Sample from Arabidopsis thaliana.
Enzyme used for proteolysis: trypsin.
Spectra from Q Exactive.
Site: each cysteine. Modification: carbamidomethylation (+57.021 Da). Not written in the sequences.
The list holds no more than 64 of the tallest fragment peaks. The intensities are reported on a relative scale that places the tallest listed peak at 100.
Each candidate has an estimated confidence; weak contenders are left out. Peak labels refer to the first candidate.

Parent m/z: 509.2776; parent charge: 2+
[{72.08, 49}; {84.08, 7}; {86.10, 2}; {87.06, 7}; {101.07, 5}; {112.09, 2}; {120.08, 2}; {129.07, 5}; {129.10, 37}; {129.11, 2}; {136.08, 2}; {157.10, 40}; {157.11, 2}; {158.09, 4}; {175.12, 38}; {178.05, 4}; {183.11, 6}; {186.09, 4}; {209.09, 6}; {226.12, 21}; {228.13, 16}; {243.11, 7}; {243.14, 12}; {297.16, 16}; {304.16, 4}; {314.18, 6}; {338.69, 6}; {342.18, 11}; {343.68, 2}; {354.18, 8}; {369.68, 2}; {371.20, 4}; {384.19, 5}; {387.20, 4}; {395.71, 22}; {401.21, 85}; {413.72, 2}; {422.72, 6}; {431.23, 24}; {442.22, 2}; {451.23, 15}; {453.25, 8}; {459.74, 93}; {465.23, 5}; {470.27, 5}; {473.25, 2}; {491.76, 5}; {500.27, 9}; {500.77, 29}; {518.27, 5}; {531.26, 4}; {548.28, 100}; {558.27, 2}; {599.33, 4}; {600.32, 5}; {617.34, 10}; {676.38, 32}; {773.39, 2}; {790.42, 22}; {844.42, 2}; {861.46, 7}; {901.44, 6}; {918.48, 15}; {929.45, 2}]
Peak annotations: y(1) +R (175.12), y(2) +E (304.16), y(3) +P (401.21), y(4) +F (548.28), y(5) +K (676.38), y(5)^2+ (338.69), y(6) +N (790.42), y(6)^2+ (395.71), y(7) +A (861.46), y(7)^2+ (431.23), y(8) +G (918.48), y(8)^2+ (459.74), b(2) +VG (157.10), b(3) +A (228.13), b(4) +N (342.18), b(5) +K (470.27), b(6) +F (617.34), y(1)-H2O (157.11), y(1)-NH3 (158.09), y(3)-NH3 (384.19), y(4)-NH3 (531.26), y(6)-NH3 (773.39), y(6)-NH3^2+ (387.20), y(7)-NH3^2+ (422.72), y(8)-NH3^2+ (451.23), b(5)-NH3 (453.25), b(6)-H2O (599.33), b(6)-NH3 (600.32), a(2) (129.10), a(4) (314.18), precursor-H2O^2+ (500.27), precursor-NH3^2+ (500.77), internal GA-CO (101.07), internal GA (129.07), internal AN (186.09), internal GAN (243.11), internal NK (243.14), internal GANK (371.20), immonium V (72.08), immonium K-NH3 (84.08), immonium N (87.06), immonium R-NH3 (112.09), immonium F (120.08), immonium R (129.11)
Plausible peptides:
  VGANKFPER, confident, 99%
Modified residues: none
Molecular formula: C45H72N14O13
Explained intensity: 88%
Bonds covered: 8 of 8
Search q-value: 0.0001